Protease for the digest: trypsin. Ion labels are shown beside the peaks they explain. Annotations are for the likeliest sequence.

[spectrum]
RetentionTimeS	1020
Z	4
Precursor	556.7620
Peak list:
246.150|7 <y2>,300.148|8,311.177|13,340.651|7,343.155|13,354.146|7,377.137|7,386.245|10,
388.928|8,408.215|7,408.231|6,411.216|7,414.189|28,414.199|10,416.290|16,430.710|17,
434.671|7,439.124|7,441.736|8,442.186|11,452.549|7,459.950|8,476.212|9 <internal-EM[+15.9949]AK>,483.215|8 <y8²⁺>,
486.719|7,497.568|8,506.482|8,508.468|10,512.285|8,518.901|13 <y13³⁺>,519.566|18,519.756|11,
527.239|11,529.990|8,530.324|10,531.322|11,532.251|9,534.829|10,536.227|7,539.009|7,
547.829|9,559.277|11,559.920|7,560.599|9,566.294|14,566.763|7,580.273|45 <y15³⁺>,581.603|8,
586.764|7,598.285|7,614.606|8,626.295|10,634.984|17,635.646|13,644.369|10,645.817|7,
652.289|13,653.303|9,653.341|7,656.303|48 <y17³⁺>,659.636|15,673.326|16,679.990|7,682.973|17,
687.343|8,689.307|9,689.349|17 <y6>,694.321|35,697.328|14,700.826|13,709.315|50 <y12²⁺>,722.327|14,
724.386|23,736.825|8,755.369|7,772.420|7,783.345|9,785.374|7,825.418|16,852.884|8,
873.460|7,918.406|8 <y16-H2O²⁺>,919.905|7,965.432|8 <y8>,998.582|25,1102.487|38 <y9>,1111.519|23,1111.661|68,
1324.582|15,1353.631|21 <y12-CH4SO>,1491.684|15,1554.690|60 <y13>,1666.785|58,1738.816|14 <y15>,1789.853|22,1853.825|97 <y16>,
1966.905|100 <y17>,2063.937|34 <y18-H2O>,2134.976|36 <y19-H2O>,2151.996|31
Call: AADLDAIHDTVHEM[+15.9949]AKDEAR (strong, 90%)
Modifications: oxidation on M14 | Formula: C91H146N28O35S | Error: -1.7 ppm | Explained intensity: 37% | Backbone bonds with an ion: 9 of 19 | Precursor neutral mass: 2223.019 Da | Residues whose order the peaks leave open: A1-D3, A6-I7, D9-V11, E13-M14, A15-E18, A19-R20